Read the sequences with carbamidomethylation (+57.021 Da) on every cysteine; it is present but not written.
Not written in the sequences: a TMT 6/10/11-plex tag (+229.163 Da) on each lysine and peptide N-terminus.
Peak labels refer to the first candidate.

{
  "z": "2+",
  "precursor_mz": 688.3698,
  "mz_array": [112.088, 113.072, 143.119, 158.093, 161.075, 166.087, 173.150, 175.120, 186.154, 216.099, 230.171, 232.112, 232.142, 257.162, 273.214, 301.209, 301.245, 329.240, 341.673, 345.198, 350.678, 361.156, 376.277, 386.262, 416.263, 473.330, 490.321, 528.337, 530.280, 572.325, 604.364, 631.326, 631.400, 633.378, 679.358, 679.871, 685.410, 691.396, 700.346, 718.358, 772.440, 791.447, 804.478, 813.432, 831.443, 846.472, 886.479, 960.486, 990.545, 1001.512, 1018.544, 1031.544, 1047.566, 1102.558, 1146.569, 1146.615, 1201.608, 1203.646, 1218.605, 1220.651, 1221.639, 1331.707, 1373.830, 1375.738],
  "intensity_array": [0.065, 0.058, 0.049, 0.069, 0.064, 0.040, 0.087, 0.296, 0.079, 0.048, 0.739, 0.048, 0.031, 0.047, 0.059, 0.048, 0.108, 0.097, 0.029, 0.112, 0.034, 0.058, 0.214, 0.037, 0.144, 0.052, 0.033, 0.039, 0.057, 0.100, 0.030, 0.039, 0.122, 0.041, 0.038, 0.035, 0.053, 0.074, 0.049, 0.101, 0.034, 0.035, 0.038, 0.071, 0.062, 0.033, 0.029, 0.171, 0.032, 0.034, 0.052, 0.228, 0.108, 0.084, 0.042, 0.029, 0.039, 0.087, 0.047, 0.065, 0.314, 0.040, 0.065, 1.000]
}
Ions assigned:
112.088: R-NH3 immonium
158.093: y1-NH3
175.120: y1
230.171: tag ion
257.162: y2-NH3
345.198: b1
416.263: y4
530.280: b3
631.326: b4
700.346: b5-H2O
718.358: b5
813.432: b6-H2O
831.443: b6
846.472: y8
960.486: b7
1031.544: y10
1102.558: b9
1375.738: p
Top hit: DGQTSIEAAVR
Probability: 0.99
Mods: only the fixed ones
Formula: C54[13C]4H99N16[15N]O21
Matched intensity: 54%
Cleavages seen: 8 of 10
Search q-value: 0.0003
From protein: 3-methyl-2-oxobutanoate hydroxymethyltransferase (panB, Q0K762)
Position in protein: 243-253
Species: Cupriavidus necator
Order not fixed by the main ion series: G2-Q3

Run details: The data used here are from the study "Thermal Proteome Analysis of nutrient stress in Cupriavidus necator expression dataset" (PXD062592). The sample analysed here came from Cupriavidus necator H16. Recorded for this sample: strain: H16; material: cells. The proteins underwent trypsin digestion. Measured on Q Exactive. Where isotope peaks gave a fragment's charge, it was converted to its singly charged m/z.